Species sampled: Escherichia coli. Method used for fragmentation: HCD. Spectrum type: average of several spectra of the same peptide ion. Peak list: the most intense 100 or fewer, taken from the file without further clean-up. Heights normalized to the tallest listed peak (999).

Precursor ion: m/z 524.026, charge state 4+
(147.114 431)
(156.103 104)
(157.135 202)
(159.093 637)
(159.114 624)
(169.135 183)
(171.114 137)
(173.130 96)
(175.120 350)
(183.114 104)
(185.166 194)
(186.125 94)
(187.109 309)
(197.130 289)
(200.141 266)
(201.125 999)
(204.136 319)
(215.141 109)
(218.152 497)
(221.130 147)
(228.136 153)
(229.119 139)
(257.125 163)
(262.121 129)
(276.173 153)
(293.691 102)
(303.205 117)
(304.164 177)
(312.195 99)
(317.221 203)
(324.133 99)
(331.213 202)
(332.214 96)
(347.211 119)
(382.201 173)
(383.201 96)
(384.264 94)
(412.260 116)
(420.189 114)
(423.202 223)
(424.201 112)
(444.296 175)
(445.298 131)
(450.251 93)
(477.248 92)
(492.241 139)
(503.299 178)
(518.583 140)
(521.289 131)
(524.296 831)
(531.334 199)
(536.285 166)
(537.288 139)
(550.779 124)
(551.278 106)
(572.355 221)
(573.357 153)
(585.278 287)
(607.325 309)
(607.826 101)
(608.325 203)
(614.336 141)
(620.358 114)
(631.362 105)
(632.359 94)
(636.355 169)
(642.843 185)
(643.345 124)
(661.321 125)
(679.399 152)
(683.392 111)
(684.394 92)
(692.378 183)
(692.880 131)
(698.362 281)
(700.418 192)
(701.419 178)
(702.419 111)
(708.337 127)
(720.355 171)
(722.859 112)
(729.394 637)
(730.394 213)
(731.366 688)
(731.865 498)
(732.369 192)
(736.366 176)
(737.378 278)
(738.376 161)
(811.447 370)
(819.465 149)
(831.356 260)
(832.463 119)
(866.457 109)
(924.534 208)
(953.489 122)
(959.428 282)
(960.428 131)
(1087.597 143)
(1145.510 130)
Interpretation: FKAIATPDRAEFDQWVAK
Assignment confidence: 99%
Calculated mass: 2092.0742 Da; Matched intensity: 31%; Order not shown by the fragments: F1-K2, I4-A5, P7-D13
Identified fragments: 147.114 y1, 159.093 immonium W, 159.114 y3^2, 200.141 y2-H2O, 201.125 y2-NH3, 218.152 y2, 276.173 b2, 317.221 y3, 347.211 b3, 384.264 internal KAIA, 503.299 y4, 531.334 b5, 614.336 y5-NH3, 631.362 y5, 698.362 precursor^3, 731.366 y12^2, 731.865 y12^2+i, 732.369 y12^2+2i